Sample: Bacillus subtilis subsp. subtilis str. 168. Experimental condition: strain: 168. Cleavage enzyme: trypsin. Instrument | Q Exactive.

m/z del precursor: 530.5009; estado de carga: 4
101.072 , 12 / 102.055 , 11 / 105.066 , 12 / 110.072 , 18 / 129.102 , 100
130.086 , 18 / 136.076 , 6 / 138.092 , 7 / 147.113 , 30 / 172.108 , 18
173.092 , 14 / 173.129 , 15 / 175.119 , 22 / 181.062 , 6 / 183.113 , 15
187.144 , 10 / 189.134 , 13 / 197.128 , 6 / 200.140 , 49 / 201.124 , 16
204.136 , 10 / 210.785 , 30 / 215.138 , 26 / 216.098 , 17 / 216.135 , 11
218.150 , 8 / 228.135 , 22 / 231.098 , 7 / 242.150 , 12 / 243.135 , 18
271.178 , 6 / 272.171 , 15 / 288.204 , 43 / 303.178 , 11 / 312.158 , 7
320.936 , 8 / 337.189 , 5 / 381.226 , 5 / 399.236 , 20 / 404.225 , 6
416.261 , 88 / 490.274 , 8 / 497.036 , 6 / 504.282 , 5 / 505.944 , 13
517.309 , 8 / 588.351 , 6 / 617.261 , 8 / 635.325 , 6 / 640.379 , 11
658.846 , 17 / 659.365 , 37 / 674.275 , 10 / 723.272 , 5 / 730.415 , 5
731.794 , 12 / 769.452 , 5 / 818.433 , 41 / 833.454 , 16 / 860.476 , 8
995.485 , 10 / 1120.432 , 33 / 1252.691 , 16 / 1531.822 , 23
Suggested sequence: SQEEHNHEELNDQLQVR(me)
Probability: 90%
Lower-ranked matches: n/a
PTMs: methylation on R17 | Cleavages seen: 8 of 16 | Precursor neutral mass: 2117.974 Da
Fragment annotation:
189.134  y1
288.204  y2
416.261  y3
216.098  b2
1120.432  b9
617.261  b10++
674.275  b11++
731.794  b12++
172.108  y1-NH3
271.178  y2-NH3
399.236  y3-NH3
640.379  y5-NH3
101.072  immonium Q
102.055  immonium E
110.072  immonium H